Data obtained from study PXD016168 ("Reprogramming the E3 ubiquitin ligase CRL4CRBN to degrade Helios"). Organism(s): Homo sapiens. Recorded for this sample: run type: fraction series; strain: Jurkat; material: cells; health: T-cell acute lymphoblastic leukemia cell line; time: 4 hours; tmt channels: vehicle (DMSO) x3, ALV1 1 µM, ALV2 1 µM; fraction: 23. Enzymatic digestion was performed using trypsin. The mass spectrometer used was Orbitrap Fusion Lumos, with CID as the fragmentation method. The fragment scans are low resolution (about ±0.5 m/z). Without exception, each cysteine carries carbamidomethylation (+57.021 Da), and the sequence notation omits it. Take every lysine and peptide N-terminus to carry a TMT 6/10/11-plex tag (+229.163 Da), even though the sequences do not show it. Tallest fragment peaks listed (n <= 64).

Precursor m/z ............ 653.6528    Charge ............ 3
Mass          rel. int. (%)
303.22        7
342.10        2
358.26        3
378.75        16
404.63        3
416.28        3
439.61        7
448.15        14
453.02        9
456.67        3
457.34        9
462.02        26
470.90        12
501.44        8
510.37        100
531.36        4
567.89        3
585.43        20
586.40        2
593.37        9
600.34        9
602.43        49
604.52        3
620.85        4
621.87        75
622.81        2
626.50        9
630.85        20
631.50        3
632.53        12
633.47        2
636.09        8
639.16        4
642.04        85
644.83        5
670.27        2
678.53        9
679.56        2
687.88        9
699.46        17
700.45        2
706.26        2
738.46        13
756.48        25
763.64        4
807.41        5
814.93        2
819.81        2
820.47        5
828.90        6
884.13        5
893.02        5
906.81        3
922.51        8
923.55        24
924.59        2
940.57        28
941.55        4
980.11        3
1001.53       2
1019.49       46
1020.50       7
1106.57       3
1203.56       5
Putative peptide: QVQNGPSPDEM[+15.9949]DIQR
Confidence in the match: secure, 99%
Monoisotopic mass: 1957.9366 Da
Precursor error: -0.0 ppm
Intensity explained: 73%
Measured neutral mass: 1957.937 Da
Order taken from the database: P8-D9, E10-M11
Identified fragments:
| m/z | ion |
|---|---|
| 303.22 | y2 |
| 358.26 | b1 |
| 378.75 | b5++ |
| 416.28 | y3 |
| 457.34 | b2 |
| 462.02 | y7++ or b7-H2O++ |
| 470.90 | b7++ |
| 501.44 | y8-H2O++ |
| 510.37 | y8++ |
| 531.36 | y4 |
| 567.89 | b9-H2O++ |
| 585.43 | b3 |
| 586.40 | b3 isotope |
| 593.37 | y10-H2O++ |
| 602.43 | y10++ |
| 621.87 | y11-H2O++ |
| 630.85 | y11++ |
| 632.53 | b10-H2O++ |
| 687.88 | y12++ |
| 699.46 | b4 |
| 700.45 | b4 isotope |
| 738.46 | b5-H2O |
| 756.48 | b5 |
| 807.41 | y6 |
| 828.90 | b13++ |
| 893.02 | b14++ |
| 923.55 | b7-NH3 |
| 924.59 | b7-NH3 isotope |
| 940.57 | b7 |
| 941.55 | b7 isotope |
| 1001.53 | y8-H2O |
| 1019.49 | y8 |
| 1020.50 | y8 isotope |
| 1106.57 | y9 |
| 1203.56 | y10 |